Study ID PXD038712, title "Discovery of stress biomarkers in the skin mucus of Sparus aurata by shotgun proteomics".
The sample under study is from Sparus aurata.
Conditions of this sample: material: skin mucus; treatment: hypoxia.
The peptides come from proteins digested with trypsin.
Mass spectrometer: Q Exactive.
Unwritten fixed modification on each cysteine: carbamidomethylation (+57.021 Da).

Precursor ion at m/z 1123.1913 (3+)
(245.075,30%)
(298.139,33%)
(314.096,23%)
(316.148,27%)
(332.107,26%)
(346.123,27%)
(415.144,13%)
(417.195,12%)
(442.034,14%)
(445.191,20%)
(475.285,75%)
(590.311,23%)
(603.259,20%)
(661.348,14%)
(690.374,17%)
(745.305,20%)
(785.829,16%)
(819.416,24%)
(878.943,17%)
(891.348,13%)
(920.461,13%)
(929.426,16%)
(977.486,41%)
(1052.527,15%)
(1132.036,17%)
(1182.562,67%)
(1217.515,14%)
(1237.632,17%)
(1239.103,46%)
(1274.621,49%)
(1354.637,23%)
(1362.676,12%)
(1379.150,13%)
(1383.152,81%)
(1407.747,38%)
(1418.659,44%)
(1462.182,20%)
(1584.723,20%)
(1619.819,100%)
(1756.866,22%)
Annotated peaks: 475.29 y4+ | 590.31 y5+ | 661.35 y6+ | 819.42 y8+ | 920.46 y9+ | 977.49 y10+ | 1237.63 y12+ | 1407.75 y14+ | 1619.82 y16+ | 1756.87 y17+ | 878.94 y17++ | 1132.04 y21++ | 1182.56 y22++ | 1239.10 y23++ | 1274.62 y24++ | 1354.64 y25++ | 1383.15 y26++ | 1418.66 y27++ | 1462.18 y28++ | 316.15 b3+ | 445.19 b4+ | 603.26 b6+ | 891.35 b9+ | 298.14 b3-H2O+ | 417.20 a4+ | 245.08 int(DE) | 314.10 int(DES-H2O) | 332.11 int(DES) | 346.12 int(TDE)
Best hit: VTDESAGCALTCAQFHPDGLIFGTGTADSQIK, probability 0.99
Modified residues: only the fixed ones
Precursor mass error: +0.7 ppm
Backbone bonds with an ion: 19 of 31
Species: Sparus aurata
Precursor neutral mass: 3366.552 Da